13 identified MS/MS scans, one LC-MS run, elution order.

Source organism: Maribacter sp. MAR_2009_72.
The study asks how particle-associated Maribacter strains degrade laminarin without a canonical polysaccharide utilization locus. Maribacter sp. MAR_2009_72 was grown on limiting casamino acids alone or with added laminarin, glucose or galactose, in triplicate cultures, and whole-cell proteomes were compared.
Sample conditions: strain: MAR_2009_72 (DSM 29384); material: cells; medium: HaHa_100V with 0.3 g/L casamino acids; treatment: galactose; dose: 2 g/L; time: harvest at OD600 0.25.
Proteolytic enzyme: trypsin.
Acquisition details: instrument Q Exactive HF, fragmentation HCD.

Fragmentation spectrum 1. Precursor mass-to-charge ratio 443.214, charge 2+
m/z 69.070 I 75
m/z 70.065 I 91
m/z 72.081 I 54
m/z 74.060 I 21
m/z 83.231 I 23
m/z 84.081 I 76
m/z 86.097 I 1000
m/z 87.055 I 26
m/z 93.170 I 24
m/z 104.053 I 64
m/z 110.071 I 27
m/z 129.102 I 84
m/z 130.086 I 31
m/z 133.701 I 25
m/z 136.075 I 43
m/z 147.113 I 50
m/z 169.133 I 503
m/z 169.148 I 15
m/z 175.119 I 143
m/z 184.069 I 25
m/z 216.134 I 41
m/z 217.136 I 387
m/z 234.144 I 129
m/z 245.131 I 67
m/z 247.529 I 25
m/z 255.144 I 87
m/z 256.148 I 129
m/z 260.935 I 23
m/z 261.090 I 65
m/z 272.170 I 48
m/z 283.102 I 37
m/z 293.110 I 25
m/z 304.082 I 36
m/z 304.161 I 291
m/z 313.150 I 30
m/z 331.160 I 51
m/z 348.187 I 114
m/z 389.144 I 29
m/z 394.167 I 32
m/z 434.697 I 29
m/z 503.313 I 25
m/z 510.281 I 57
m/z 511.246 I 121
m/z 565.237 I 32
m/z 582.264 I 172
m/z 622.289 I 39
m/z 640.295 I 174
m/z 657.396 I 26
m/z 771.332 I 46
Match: IMEYNSK via the M+1 peak
Assignment confidence: confident
Close rivals: none in contention
Assignments:
86.10,Imm-L/I
217.14,a2
640.30,y5
234.14,y2
511.25,y4
348.19,y3
129.10,y1-H2O
84.08,Imm-K-NH3
245.13,b2
261.09,ME internal
104.05,Imm-M
331.16,y3-NH3
147.11,y1
771.33,y6
136.08,Imm-Y
216.13,y2-H2O
622.29,y5-H2O
130.09,y1-NH3
87.06,Imm-N
293.11,EY internal

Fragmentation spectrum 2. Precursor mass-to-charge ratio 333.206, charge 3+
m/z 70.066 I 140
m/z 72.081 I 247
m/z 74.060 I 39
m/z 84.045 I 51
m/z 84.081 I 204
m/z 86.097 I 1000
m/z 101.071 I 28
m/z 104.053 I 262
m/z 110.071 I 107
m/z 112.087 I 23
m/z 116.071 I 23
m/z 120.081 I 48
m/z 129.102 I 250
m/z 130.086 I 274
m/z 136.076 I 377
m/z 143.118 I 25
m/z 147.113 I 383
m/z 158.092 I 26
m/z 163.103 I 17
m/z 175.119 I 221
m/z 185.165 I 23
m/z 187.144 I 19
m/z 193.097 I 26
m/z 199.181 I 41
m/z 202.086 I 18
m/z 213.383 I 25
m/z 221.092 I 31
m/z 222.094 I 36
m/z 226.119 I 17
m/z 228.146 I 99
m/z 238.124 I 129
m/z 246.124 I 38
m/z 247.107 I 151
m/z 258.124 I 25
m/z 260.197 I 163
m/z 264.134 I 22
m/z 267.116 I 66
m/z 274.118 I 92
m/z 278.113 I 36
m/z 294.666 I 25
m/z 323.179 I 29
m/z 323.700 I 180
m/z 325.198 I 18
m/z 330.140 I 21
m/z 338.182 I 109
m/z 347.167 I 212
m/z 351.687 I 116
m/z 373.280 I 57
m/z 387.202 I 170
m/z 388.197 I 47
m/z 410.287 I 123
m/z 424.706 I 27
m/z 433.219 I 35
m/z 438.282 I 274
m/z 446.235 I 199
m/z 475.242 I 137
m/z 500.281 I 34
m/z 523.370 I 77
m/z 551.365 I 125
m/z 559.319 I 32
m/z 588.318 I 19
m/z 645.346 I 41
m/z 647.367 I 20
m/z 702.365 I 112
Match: RAPLLVGDR via the M+1 peak
Assignment confidence: confident
Close rivals: none in contention
Assignments:
86.10,Imm-L/I
438.28,b4
72.08,Imm-V
175.12,y1
347.17,y3
446.24,y4
70.07,Imm-P
551.37,b5
410.29,a4
228.15,b2
523.37,a5
559.32,y5
158.09,y1-NH3
112.09,Imm-R-NH3
330.14,y3-NH3
325.20,b3
163.10,b3^2+

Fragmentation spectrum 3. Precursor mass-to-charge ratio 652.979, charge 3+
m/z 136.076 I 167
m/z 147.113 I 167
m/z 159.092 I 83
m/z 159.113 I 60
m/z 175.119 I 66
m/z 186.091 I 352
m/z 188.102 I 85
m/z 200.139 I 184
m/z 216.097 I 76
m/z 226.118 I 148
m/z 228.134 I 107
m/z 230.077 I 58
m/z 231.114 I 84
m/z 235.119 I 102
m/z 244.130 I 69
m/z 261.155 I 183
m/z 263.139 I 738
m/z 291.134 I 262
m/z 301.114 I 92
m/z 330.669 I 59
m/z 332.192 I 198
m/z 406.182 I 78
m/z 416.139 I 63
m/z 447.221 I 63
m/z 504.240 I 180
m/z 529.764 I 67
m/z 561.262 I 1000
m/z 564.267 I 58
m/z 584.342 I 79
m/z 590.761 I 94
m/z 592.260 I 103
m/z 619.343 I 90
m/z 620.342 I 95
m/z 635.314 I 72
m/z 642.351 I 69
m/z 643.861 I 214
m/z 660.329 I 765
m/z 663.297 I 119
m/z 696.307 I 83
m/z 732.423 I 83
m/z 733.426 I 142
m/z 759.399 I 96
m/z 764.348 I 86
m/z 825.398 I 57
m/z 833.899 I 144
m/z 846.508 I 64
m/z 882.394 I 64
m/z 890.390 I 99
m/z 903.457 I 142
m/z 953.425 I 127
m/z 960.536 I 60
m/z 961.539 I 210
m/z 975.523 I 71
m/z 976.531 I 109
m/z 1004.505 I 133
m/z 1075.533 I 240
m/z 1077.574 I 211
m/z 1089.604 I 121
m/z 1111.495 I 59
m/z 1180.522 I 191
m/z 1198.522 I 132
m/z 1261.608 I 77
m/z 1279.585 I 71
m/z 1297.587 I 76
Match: FE(me)GPNHWATGSVVGGDANK
Assignment confidence: probable
Close rivals: none in contention
Assignments:
561.26,y6
660.33,y7
263.14,a2
291.13,b2
1075.53,y12
332.19,y3
1180.52,b11-H2O
261.16,y2
504.24,y5
147.11,y1
833.90,y17^2+
903.46,y10
1004.51,y11
1198.52,b11
953.43,b8
759.40,y8
590.76,b11-H2O^2+
301.11,DAN internal
696.31,b6
159.09,Imm-W
406.18,GPNH internal
1261.61,y13
1297.59,b12
1279.59,b12-H2O
244.13,y2-NH3
529.76,y12-NH3^2+
882.39,b7
447.22,y4
1111.50,b10
330.67,y7^2+
230.08,GGD internal

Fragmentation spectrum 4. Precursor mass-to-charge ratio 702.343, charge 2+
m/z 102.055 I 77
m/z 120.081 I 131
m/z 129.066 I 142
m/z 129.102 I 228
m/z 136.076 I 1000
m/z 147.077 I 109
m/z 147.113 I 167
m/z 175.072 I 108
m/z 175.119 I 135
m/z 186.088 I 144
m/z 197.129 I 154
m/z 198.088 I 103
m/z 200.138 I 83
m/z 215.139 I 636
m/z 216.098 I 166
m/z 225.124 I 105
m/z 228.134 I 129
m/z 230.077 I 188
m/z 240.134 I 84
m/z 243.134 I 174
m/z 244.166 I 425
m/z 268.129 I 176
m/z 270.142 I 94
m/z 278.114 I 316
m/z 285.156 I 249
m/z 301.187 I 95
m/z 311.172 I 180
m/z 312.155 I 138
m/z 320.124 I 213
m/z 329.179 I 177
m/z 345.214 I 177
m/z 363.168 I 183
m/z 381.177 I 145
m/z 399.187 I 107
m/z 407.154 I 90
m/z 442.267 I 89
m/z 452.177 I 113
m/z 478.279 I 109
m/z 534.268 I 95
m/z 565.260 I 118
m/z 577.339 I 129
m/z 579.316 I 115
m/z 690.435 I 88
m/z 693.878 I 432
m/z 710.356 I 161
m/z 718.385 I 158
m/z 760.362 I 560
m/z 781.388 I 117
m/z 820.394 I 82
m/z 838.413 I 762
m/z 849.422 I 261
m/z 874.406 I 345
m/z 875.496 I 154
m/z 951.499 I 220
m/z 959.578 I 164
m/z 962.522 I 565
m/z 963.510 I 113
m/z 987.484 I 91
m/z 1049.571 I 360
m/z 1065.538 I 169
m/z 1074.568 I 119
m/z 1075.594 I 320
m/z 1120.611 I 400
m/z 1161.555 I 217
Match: SSYNLGAMSFTPK via the M+1 peak
Assignment confidence: confident
Close rivals: none in contention
Assignments:
136.08,Imm-Y
838.41,y8
244.17,y2
285.16,NLG internal
129.10,y1-H2O
951.50,y9
320.12,b3-H2O
345.21,y3
1065.54,y10
147.11,y1
710.36,y6
120.08,Imm-F
565.26,b5
781.39,y7
579.32,y5
452.18,b4
147.08,a2
175.07,b2
820.39,y8-H2O

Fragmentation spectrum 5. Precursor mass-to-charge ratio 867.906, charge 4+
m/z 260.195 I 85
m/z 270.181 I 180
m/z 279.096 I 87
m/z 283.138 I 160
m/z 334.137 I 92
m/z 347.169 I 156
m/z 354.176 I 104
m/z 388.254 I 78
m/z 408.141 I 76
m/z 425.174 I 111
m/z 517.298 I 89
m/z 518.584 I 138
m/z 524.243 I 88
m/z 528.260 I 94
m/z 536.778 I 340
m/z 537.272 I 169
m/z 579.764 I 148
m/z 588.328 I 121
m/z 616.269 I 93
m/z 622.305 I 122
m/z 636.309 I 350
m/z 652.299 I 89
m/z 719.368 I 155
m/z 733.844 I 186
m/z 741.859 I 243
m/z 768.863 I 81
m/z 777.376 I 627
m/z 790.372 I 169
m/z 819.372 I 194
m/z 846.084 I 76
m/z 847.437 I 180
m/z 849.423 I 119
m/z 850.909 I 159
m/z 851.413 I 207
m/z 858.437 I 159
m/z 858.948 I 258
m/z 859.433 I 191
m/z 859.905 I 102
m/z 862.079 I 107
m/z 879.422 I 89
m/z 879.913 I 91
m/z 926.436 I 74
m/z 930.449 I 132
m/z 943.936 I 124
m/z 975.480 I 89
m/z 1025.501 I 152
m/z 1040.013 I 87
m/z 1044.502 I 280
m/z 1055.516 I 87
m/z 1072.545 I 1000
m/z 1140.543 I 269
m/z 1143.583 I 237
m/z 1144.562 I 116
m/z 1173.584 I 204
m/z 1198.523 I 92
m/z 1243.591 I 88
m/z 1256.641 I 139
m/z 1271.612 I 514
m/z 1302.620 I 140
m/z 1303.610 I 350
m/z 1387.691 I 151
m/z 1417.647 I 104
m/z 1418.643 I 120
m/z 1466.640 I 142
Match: SEHAVSAHPNAGLPNAFGEYDETPEQMAEQIK via the M+1 peak
Assignment confidence: confident
Close rivals: none in contention
Assignments:
777.38,b16^2+
1271.61,b13
636.31,b13^2+
1303.61,y11
741.86,b15^2+
851.41,b17^2+ M+1
819.37,b8
847.44,y7
537.27,y9^2+
283.14,PNA internal
850.91,b17^2+
719.37,y6
579.76,b12^2+
518.58,b16^3+
943.94,b19^2+
588.33,y5
1418.64,y12
425.17,b4
528.26,y9-H2O^2+
616.27,PNAFGE internal
334.14,FGE internal
879.42,b18^2+
517.30,y4
524.24,b5
1055.52,y9-H2O
260.20,y2
768.86,b16-NH3^2+
388.25,y3
408.14,EYD internal

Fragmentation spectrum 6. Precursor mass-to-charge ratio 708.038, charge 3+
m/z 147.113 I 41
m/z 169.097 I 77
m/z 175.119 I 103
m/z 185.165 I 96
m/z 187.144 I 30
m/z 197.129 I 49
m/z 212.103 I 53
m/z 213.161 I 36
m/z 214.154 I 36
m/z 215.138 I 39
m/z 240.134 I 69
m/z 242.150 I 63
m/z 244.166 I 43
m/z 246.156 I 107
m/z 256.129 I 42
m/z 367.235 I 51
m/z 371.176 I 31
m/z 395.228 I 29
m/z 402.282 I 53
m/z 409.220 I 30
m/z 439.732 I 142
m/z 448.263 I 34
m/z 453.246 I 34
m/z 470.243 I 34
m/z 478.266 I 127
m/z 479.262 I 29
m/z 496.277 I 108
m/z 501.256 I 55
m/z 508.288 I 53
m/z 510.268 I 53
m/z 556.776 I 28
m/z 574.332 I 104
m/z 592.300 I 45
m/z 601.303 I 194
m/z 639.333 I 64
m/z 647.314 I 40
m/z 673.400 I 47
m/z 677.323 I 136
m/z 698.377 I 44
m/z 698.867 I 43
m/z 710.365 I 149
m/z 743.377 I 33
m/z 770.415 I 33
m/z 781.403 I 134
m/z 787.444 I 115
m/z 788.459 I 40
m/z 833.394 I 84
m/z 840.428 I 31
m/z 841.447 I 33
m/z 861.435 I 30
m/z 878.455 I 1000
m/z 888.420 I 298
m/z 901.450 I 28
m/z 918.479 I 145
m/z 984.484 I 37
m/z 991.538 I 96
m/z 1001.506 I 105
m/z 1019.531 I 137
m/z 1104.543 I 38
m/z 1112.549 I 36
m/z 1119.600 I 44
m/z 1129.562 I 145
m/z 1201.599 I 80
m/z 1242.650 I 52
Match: KATFNDPNIQIPAAMVAYR via the M+2 peak
Assignment confidence: confident
Close rivals: none in contention
Assignments:
878.46,y8
888.42,b8
710.37,y6
1129.56,b10
439.73,y8^2+
677.32,b6
781.40,y7
496.28,y9^2+
1001.51,b9
175.12,y1
991.54,y9
169.10,PA internal
240.13,PAA internal
639.33,y5
242.15,IQ internal
501.26,b9^2+
212.10,PN internal
508.29,y4
1242.65,b11
1119.60,y10
984.48,b9-NH3
214.15,IQ-CO internal
470.24,PAAMV internal
453.25,PNIQ internal
371.18,PAAM internal
409.22,y3
861.44,y8-NH3
901.45,y16-H2O^2+
556.78,b10-NH3^2+

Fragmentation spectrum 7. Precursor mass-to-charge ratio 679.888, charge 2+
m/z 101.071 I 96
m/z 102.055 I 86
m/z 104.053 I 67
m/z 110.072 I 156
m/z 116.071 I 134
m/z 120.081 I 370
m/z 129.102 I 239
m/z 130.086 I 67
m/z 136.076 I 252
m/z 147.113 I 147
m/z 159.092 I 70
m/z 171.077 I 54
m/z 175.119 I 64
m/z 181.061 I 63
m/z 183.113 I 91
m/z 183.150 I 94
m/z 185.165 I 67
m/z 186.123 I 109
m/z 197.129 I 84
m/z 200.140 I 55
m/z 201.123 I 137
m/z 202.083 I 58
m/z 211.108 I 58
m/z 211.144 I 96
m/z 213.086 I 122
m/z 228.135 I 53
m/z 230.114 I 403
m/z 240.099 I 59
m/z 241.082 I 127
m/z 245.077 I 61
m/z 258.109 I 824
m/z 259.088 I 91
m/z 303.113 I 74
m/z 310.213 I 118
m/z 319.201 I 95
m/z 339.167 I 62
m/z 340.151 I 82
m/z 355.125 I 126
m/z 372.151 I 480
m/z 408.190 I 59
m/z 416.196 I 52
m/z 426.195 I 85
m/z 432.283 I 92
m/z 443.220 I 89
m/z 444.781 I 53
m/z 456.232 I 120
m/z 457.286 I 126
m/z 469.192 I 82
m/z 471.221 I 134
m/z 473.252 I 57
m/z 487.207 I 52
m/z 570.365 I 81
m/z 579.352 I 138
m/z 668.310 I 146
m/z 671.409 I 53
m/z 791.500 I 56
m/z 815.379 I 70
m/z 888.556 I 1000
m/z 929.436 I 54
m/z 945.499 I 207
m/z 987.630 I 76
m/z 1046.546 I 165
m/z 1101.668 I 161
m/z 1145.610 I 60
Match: NE(me)NVPIVFLTAK
Assignment confidence: probable
Close rivals: none in contention
Assignments:
888.56,y8
258.11,b2
372.15,b3
230.11,a2
120.08,Imm-F
129.10,y1-H2O
1101.67,y10
147.11,y1
579.35,y5
201.12,y2-NH3
471.22,b4
241.08,b2-NH3
355.13,b3-NH3
310.21,VPI internal
211.14,PI internal
319.20,y3
183.15,PI-CO internal
432.28,y4
197.13,VP internal
570.37,PIVFL internal
987.63,y9
130.09,y1-NH3
240.10,b2-H2O
791.50,y7
200.14,y2-H2O
444.78,y8^2+
671.41,PIVFLT internal

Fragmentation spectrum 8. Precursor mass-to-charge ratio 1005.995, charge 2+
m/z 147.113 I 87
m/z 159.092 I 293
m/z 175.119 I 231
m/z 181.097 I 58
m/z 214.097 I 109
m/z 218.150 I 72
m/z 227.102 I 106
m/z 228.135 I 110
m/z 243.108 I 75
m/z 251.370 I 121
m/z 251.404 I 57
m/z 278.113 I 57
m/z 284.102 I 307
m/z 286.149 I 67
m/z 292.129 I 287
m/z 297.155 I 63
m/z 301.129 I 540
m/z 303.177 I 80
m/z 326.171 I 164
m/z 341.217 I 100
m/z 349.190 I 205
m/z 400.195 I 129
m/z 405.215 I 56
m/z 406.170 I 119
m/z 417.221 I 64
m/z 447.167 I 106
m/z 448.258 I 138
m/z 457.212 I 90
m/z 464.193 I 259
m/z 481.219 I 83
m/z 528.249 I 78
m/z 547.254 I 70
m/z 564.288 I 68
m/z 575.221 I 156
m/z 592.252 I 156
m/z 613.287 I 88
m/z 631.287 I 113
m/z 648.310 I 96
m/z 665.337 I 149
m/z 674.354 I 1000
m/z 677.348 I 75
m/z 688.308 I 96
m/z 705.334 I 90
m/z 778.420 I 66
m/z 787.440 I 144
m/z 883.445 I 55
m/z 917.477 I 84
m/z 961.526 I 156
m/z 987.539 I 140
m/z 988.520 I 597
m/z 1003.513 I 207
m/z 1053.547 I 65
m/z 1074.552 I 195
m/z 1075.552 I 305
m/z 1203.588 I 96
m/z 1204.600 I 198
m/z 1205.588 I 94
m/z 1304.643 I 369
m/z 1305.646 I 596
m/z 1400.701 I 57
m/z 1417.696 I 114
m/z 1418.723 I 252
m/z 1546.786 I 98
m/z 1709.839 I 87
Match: WNYQITEASEIPEVMAK via the M+2 peak
Assignment confidence: confident
Close rivals: none in contention
Assignments:
674.35,y6
1305.65,y12 M+1
301.13,b2
1304.64,y12
284.10,b2-NH3
1075.55,y10 M+1
159.09,Imm-W
292.13,YQ internal
464.19,b3
1003.51,y9
349.19,y3
1204.60,y11 M+1
1074.55,y10
326.17,PEV internal
575.22,b4-NH3
592.25,b4
787.44,y7
448.26,y4
406.17,NYQ internal
447.17,b3-NH3
227.10,PE internal
688.31,b5-NH3
1203.59,y11
705.33,b5
457.21,PEVM internal
147.11,y1
528.25,PEVMA internal
218.15,y2
278.11,NY internal
1400.70,y13-NH3
405.22,YQI internal

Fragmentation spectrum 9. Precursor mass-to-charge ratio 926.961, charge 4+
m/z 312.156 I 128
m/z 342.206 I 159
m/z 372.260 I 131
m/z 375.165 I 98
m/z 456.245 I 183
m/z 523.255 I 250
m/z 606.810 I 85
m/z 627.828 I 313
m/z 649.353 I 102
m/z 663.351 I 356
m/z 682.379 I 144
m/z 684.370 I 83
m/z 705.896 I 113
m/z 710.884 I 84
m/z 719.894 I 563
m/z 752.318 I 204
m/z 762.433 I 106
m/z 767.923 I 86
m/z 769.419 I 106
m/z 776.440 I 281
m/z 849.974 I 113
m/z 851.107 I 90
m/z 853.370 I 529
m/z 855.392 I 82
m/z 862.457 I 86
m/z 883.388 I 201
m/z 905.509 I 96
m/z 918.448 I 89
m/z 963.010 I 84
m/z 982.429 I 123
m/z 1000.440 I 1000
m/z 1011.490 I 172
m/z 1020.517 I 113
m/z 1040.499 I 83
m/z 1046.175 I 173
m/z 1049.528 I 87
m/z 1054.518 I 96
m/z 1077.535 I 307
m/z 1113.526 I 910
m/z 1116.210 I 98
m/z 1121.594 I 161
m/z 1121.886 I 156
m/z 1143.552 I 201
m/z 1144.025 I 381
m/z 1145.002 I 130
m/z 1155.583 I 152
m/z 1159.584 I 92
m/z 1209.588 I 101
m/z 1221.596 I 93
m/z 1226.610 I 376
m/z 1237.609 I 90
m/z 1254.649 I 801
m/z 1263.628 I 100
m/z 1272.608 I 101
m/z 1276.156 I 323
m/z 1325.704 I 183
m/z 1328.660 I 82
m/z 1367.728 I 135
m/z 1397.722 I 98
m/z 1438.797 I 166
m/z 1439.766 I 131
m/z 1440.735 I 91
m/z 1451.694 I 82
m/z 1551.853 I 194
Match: DLININIDHSQMGVGGDNSWGLLPHDEYQIKPK via the M+1 peak
Assignment confidence: probable
Close rivals: none in contention
Assignments:
1254.65,y10
627.83,y10^2+
1077.54,y19^2+
456.25,b4
342.21,b3
1155.58,y21^2+
1367.73,y11
372.26,y3
982.43,b19-NH3^2+
769.42,y13^2+
1263.63,b11
905.51,y7
1237.61,y10-NH3
862.46,y14^2+
963.01,y16^2+
1040.50,y18-NH3^2+
684.37,y11^2+
1328.66,y24^2+
1451.69,b13

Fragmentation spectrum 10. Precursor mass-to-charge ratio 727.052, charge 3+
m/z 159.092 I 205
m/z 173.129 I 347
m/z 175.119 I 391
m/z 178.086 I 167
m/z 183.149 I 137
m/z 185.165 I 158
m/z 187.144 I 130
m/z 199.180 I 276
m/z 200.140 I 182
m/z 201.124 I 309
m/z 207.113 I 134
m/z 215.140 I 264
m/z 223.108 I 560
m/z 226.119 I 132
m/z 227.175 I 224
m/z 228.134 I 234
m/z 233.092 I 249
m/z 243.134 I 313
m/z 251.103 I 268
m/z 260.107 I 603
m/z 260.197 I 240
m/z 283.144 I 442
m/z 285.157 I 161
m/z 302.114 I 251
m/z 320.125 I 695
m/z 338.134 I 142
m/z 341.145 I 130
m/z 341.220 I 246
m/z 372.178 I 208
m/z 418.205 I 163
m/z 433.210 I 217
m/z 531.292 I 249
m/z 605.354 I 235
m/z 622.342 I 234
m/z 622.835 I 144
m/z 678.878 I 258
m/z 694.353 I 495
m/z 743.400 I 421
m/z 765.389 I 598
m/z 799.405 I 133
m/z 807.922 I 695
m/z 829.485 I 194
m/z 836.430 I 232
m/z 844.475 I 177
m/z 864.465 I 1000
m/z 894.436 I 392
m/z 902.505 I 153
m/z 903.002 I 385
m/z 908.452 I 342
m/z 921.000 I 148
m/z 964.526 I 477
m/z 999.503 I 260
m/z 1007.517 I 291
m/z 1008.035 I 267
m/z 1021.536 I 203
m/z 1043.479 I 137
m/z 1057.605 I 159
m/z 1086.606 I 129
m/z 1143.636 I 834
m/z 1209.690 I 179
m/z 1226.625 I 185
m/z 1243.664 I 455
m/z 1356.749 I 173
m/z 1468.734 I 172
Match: YSSIIEEIGENVEREGLIK via the M+1 peak
Assignment confidence: confident
Close rivals: none in contention
Assignments:
864.47,y15^2+
320.13,b3-H2O
807.92,y14^2+
223.11,a2
964.53,y17^2+
1243.66,y11
743.40,y13^2+
894.44,b16-H2O^2+
173.13,SI-CO internal
243.13,IE internal
201.12,SI internal
1007.52,b18-H2O^2+
199.18,II-CO internal
251.10,b2
1008.04,y18^2+
215.14,IE-CO internal
678.88,y12^2+
233.09,b2-H2O
260.20,y2
622.34,y11^2+
227.18,II internal
433.21,b4-H2O
372.18,IEE internal
1226.63,y11-NH3
1356.75,y12
1057.61,y9
921.00,y16^2+
338.13,b3
799.41,y14-NH3^2+
187.14,y3^2+

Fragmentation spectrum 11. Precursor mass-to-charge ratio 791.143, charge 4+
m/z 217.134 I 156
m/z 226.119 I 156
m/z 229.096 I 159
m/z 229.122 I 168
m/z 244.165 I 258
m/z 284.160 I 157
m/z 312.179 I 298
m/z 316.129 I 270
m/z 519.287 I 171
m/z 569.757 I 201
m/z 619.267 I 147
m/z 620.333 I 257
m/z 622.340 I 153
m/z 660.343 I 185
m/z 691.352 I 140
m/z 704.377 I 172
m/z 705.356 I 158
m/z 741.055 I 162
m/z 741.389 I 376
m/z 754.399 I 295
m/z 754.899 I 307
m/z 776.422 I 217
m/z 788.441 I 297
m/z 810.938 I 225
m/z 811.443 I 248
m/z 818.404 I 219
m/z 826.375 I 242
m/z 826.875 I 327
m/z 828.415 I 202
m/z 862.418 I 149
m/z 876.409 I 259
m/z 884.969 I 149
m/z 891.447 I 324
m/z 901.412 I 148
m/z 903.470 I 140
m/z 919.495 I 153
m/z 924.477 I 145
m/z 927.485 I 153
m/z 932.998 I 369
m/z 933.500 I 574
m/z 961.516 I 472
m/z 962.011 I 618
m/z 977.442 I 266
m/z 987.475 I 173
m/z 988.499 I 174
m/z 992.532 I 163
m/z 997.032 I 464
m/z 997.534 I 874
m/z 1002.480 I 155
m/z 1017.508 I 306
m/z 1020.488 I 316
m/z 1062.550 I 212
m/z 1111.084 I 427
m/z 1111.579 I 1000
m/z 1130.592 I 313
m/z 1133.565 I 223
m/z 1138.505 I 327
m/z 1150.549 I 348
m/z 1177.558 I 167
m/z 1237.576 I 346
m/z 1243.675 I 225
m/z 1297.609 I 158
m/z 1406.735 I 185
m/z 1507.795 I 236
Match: GIWEMSAYPMAGPFLTYIINDKENNRK via the M+3 peak
Assignment confidence: confident
Close rivals: none in contention
Assignments:
1111.58,y19^2+ M+1
997.53,y17^2+ M+1
962.01,y16^2+ M+1
933.50,y15^2+ M+1
961.52,y16^2+
997.03,y17^2+
1111.08,y19^2+
741.39,y19^3+ M+1
933.00,y15^2+
1130.59,y9
754.90,y12^2+ M+1
1017.51,y8
788.44,y6
754.40,y12^2+
811.44,y13^2+ M+1
1507.80,y12
1243.68,y10
810.94,y13^2+
1062.55,y18^2+
1406.74,y11
660.34,y5
741.06,y19^3+
226.12,AGP internal
622.34,y10^2+
924.48,y15-NH3^2+
903.47,y7

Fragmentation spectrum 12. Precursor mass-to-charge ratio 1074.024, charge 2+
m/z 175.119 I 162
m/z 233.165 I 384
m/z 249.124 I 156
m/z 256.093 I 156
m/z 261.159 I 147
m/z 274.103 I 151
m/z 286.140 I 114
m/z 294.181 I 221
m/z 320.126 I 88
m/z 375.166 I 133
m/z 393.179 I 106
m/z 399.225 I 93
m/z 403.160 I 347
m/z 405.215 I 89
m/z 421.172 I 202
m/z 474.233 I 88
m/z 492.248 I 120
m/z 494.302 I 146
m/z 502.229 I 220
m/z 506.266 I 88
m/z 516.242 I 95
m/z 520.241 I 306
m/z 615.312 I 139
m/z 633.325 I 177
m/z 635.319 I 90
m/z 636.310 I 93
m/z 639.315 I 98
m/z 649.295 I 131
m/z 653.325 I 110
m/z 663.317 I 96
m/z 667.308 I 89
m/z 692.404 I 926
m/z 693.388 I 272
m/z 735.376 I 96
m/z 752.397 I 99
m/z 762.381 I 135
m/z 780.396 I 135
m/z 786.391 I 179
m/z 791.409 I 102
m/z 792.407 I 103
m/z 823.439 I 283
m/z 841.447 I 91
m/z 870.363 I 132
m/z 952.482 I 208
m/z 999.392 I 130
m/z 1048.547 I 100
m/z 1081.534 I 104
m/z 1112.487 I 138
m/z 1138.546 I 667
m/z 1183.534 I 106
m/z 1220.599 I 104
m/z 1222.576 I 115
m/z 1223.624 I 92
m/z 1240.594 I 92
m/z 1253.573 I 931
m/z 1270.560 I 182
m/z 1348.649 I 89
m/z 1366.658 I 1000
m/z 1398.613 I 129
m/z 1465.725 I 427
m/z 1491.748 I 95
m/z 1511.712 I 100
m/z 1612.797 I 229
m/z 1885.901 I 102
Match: IFN(deam)GTFVIDGEEMPTSLFK via the M+1 peak
Assignment confidence: probable
Close rivals: none in contention
Assignments:
1366.66,y12
1253.57,y11
692.40,y6
1138.55,y10
1465.73,y13
233.17,a2
823.44,y7
1612.80,y14
294.18,y2
952.48,y8
421.17,FN(deam)GT internal
249.12,TF internal
256.09,N(deam)GT-H2O internal
274.10,N(deam)GT internal
261.16,b2
494.30,y4
762.38,b7-H2O
780.40,b7
286.14,IDG internal
1081.53,y9
1885.90,y17
752.40,a7
663.32,b6-H2O
516.24,b5-H2O
399.23,PTSL internal
405.22,GTFV internal
1348.65,y12-H2O
320.13,FN(deam)G internal

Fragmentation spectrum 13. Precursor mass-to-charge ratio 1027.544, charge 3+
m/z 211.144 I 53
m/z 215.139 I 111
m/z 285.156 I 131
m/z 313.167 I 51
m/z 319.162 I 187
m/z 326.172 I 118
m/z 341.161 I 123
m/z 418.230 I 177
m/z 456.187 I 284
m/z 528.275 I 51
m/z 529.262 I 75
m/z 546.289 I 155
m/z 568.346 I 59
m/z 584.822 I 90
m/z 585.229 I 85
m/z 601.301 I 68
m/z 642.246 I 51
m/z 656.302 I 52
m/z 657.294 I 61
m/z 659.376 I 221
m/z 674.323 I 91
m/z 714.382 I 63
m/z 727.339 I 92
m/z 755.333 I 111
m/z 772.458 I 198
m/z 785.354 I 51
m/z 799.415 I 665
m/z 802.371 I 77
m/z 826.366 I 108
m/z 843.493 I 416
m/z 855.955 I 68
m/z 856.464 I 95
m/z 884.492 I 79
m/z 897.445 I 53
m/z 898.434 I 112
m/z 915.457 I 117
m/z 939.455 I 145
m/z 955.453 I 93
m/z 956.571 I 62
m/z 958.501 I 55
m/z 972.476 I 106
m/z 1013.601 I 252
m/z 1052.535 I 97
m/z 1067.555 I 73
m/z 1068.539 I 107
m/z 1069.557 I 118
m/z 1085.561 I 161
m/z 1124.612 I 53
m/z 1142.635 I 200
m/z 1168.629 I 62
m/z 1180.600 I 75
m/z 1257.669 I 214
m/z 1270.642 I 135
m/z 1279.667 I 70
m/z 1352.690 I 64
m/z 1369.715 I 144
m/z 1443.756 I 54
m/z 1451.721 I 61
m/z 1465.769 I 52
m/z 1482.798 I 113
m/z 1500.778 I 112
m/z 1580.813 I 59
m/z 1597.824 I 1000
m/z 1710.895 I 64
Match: NSPIDFQLGIGQVIPGWDEGIALLQVGDK via the M+1 peak
Assignment confidence: confident
Close rivals: none in contention
Assignments:
1597.82,y15
799.42,y15^2+
843.49,y8
456.19,PGWD internal
1013.60,y10
659.38,y6
1257.67,y12
1142.64,y11
772.46,y7
319.16,y3
418.23,y4
1085.56,b10
546.29,y5
1369.72,b13
1270.64,b12
285.16,GQV internal
341.16,PGW internal
326.17,PID internal
915.46,b8
1482.80,b14
898.43,b8-NH3
1500.78,y14
1068.54,b10-NH3
972.48,b9
856.46,y16^2+ M+1
955.45,b9-NH3
674.32,b6
585.23,PGWDE internal
802.37,b7
529.26,y5-NH3
1067.56,b10-H2O
855.96,y16^2+
601.30,PIDFQ internal
1710.90,y16
1352.69,b13-NH3
714.38,PIDFQL internal
956.57,y9
657.29,b6-NH3
1580.81,y15-NH3
1443.76,y13
897.45,b8-H2O
211.14,PI internal
1465.77,b14-NH3
656.30,b6-H2O
528.28,y5-H2O
785.35,b7-NH3